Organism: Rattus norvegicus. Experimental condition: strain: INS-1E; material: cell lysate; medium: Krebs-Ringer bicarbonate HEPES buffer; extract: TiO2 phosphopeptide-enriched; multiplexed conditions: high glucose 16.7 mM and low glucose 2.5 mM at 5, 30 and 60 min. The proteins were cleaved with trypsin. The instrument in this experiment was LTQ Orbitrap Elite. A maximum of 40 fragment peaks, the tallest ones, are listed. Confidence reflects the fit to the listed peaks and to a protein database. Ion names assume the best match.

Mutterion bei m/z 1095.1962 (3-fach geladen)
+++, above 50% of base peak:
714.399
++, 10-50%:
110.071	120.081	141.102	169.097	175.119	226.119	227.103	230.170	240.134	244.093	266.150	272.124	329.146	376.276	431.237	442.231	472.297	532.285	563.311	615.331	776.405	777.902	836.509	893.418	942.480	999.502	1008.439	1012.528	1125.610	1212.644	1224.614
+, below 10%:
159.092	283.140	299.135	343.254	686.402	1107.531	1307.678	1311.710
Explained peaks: {"y(1)+ +R": 175.12, "y(3)+ +QQ": 431.24, "y(4)+ +T": 532.29, "y(6)+ +PF": 776.41, "b(3)+ +(+229.16)-QQE": 615.33, "b(4)+ +V": 714.40, "b(7)+ +PSN": 1012.53, "b(8)+ +L": 1125.61, "b(9)+ +S": 1212.64, "b(10)+ +V": 1311.71, "y(8)-H3PO4+": 942.48, "y(9)-H3PO4+": 999.50, "y(11)-H3PO4+": 1224.61, "a(4)+": 686.40, "internal PQ": 226.12, "internal NE": 244.09, "internal PQG": 283.14, "internal PSN": 299.14, "imm F": 120.08, "tag ion": 230.17}
Peptide candidates:
#1 (+229.16)-QQEVPSNLSVNELLT(+79.97)PQGPS(+79.97)PFTQQR | very strong, 99%
Modified residues: a TMT 6/10/11-plex tag on the N-terminus, phosphorylation on T15 and phosphorylation on S20; Chemical formula: C133[13C]4H222N37[15N]O51P2; Explained intensity: 62%; Backbone bonds with an ion: 10 of 25; Observed mass: 3282.567 Da; Order taken from the database: Q1-E3, P5-N7, N11-S20, P21-F22